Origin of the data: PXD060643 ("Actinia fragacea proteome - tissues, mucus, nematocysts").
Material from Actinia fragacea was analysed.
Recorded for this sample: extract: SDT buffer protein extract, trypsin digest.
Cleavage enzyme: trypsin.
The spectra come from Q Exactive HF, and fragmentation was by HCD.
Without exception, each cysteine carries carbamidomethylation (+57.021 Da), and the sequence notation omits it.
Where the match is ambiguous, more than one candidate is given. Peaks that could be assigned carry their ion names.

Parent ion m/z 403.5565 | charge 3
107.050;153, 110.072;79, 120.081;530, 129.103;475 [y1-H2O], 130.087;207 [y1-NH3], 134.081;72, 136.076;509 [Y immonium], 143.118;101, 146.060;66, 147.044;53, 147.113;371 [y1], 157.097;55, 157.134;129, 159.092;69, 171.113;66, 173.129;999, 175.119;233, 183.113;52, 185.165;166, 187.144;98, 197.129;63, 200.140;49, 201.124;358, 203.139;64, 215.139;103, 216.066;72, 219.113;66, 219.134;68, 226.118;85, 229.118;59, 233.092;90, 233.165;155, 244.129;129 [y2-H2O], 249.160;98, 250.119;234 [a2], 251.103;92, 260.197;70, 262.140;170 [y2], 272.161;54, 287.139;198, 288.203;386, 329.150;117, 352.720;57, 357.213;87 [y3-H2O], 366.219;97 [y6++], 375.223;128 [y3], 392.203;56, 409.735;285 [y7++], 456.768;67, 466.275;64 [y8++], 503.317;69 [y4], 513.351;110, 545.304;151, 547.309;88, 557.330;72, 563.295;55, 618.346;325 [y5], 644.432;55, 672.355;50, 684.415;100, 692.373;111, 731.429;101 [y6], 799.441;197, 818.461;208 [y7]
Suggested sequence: NYLSIDKIDK (confidence 99%)
Modified residues: none | Molecular formula: C54H89N13O18 | Explained intensity: 35% | Backbone bonds with an ion: 8 of 9 | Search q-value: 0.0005